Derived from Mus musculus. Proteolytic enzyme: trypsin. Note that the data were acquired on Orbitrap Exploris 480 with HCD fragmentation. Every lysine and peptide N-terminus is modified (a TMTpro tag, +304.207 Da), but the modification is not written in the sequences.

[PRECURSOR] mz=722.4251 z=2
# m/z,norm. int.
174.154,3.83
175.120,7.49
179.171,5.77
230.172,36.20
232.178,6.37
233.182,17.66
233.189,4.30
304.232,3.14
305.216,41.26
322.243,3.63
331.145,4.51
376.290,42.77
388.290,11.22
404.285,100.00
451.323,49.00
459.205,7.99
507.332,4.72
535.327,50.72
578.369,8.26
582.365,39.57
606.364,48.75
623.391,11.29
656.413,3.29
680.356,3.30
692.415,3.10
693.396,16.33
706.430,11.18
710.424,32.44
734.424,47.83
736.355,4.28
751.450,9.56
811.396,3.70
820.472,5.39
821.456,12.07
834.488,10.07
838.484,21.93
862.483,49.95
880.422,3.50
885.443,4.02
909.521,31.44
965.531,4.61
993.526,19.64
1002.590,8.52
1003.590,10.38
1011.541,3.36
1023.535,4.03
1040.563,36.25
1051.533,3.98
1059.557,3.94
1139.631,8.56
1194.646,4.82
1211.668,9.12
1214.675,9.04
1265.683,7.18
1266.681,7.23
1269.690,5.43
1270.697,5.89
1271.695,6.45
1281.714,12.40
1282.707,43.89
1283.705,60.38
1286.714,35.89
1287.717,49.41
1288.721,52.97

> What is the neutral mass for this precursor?
Computed: 1442.836 Da. Method: (m/z − 1.00728) × 2.

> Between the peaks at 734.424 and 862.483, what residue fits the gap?
The difference is 128.059, which corresponds to glutamine (Q), residue mass 128.059.

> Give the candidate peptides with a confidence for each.
VMAQQMK
Conf.: 0.99

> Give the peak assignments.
{"whole tag": 305.22, "MAQ internal": 331.15, "a1": 376.29, "b1": 404.29, "y1": 451.32, "MAQQ internal": 459.21, "a2": 507.33, "b2": 535.33, "a3": 578.37, "y2": 582.37, "b3": 606.36, "y3-H2O": 692.42, "y3-NH3": 693.40, "a4": 706.43, "y3": 710.42, "b4": 734.42, "y4-H2O": 820.47, "y4-NH3": 821.46, "a5": 834.49, "y4": 838.48, "b5": 862.48, "y5": 909.52, "a6": 965.53, "b6": 993.53, "y6-NH3": 1023.54, "y6": 1040.56}

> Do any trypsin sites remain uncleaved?
None present.

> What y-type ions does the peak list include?
y1, y2, y3, y4, y5 and y6.

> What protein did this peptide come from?
Inactive phospholipase C-like protein 1 (Plcl1, Q3USB7), residues 503 to 509.